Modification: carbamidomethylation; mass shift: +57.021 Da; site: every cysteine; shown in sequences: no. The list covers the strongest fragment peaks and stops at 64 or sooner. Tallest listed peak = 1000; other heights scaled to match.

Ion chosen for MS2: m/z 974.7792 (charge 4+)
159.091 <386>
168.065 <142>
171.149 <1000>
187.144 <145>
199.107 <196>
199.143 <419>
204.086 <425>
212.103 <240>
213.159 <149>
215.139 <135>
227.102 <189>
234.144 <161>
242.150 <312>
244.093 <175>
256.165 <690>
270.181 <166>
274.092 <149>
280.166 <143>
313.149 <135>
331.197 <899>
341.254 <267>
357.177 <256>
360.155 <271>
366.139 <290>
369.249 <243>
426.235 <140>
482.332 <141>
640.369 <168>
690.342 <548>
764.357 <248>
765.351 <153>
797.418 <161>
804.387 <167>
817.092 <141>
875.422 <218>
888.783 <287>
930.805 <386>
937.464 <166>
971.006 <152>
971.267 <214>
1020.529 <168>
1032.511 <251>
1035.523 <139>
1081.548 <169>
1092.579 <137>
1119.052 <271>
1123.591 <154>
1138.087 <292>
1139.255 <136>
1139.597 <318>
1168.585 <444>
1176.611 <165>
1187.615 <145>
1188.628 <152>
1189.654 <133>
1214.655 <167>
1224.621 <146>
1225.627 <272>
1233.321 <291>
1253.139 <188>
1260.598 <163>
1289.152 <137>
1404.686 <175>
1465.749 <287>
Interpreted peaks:
y2 +SK 234.144
y3 +P 331.197
y6 +PFD 690.342
y7 +N 804.387
y8 +A 875.422
y11 +AQW 1260.598
y18 2+ 1081.548
y19 2+ +L 1138.087
y20 2+ +V 1187.615
y21 2+ +M 1253.139
y25 2+ 1465.749
y30 3+ 1176.611
y32 3+ +GL 1233.321
b2 +VV 199.143
b3 +G 256.165
b4 +L 369.249
b5 +I 482.332
a2 171.149
a4 341.254
int TI-CO 187.144
int PN 212.103
int VL 213.159
int TI 215.139
int IQ 242.150
int QD 244.093
int VGL 270.181
int PNT 313.149
int IQD 357.177
int PFD 360.155
int PNTI 426.235
W immonium 159.091
Assignment: VVGLIQDLKPNTIMVLVNYIHFKAQWANPFDPSK (fairly confident)
Mods: none
Error: +0.5 ppm
Share of listed intensity explained: 57%
Bonds covered: 15 of 33
Residues whose order the peaks leave open: Q6-K9, P10-I13, V17-K23, A24-W26, P29-D31, S33-K34

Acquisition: Conditions of this sample: material: plasma. Proteins were cut into peptides with trypsin. Fragmented by HCD.